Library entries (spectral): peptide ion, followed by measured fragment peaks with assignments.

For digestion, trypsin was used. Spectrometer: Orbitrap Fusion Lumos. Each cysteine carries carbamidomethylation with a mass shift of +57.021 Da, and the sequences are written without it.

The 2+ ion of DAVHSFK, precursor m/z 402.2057
129.102;999 (y_1-H2O)
147.113;989 (y_1)
130.086;862 (y_1-NH3)
110.071;833 (imm H)
275.171;776
310.114;746
631.354;611
173.128;488
486.311;477
381.212;465 (y_3)
120.081;465 (imm F)
494.297;451
688.375;407 (y_6)
282.119;320
294.180;319 (y_2)
323.908;311
492.217;301 (b_5-H2O)
510.230;296 (b_5)
485.310;288
388.255;272
375.233;269
603.344;254
104.053;250
423.197;247 (b_4)
575.350;241
251.150;238
183.149;232
195.088;226
392.714;216
175.118;208
299.118;207
243.659;188
264.108;182
339.204;180
395.204;168 (a_4)
168.077;164
268.163;161
567.278;157
393.208;155
488.316;129
Chance of being right: 90%